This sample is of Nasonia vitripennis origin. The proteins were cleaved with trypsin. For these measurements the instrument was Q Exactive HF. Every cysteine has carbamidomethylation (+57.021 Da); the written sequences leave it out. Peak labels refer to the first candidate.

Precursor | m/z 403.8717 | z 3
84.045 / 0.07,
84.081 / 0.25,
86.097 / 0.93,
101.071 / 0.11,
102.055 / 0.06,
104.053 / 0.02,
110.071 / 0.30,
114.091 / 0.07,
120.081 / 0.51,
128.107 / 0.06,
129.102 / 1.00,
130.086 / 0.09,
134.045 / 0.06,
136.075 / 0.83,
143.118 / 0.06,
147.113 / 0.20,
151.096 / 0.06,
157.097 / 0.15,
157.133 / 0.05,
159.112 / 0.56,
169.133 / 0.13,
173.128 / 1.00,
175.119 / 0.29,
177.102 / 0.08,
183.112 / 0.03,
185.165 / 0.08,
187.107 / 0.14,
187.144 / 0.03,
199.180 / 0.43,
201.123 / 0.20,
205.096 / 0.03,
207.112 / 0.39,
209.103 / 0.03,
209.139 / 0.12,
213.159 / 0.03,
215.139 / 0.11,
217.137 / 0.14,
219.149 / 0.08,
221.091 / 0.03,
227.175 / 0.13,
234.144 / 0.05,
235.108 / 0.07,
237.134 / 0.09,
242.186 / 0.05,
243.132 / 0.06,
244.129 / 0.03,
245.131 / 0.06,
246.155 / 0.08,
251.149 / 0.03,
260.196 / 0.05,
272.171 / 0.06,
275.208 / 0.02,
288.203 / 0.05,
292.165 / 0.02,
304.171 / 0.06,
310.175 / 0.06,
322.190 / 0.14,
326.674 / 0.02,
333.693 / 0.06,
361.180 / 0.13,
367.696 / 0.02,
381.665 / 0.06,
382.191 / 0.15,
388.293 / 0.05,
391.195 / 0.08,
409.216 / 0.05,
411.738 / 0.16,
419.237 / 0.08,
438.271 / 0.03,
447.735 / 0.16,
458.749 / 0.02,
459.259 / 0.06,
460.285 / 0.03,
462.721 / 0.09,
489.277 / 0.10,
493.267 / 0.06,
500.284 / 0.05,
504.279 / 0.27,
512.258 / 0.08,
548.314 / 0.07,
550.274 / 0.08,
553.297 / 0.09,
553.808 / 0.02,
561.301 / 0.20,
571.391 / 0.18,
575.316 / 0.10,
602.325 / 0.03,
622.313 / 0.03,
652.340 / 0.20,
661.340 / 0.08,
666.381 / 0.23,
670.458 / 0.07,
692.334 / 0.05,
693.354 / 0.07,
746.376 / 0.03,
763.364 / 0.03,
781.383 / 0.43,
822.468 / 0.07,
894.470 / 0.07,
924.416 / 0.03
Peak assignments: nothing assigned
Best candidate: not identified